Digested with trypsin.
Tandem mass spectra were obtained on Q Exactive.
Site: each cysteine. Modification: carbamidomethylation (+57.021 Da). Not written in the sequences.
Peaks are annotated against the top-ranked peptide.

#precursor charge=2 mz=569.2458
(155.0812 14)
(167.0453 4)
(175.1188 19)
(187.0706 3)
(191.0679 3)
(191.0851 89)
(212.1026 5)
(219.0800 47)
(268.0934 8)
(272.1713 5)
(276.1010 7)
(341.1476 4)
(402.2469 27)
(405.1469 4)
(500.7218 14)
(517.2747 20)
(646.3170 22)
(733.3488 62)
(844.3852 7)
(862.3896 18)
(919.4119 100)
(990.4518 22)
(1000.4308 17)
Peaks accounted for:
| m/z | ion |
|---|---|
| 155.0812 | b2-CH4SO |
| 175.1188 | y1 |
| 187.0706 | internal GE |
| 191.0851 | a2 |
| 212.1026 | b3-CH4SO |
| 219.0800 | b2 |
| 276.1010 | b3 |
| 341.1476 | b4-CH4SO |
| 402.2469 | y3 |
| 405.1469 | b4 |
| 517.2747 | y4 |
| 646.3170 | y5 |
| 733.3488 | y6 |
| 844.3852 | y7-H2O |
| 862.3896 | y7 |
| 919.4119 | y8 |
| 990.4518 | y9 |
Best hit: M(+15.99)AGESEDNLR (confidence 99%)
Modifications: oxidation on M1
Bond coverage: 8 of 9
Measured neutral mass: 1136.477 Da